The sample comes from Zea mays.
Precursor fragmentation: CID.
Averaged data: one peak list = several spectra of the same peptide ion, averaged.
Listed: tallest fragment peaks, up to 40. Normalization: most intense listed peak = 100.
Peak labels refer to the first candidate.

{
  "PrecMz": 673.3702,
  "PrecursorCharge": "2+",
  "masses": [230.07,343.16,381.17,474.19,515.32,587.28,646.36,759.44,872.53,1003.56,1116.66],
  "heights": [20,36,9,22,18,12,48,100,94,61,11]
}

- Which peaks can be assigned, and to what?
  b2 at 230.07 | b3 at 343.16 | b4 at 474.19 | y4 at 515.32 | b5 at 587.28 | y5 at 646.36 | y6 at 759.44 | y7 at 872.53 | y8 at 1003.56 | y9 at 1116.66

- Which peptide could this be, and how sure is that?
  1) DNLMILMNLLR, 99%

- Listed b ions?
  b2, b3, b4 and b5.

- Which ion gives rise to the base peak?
  The ion y6 accounts for m/z 759.44: the last 6 residues (LMNLLR), charge 1+.

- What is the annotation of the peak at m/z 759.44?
  Ion y6 is the peak at m/z 759.44: the last 6 residues (LMNLLR), charge 1+.

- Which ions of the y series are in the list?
  y4, y5, y6, y7, y8 and y9.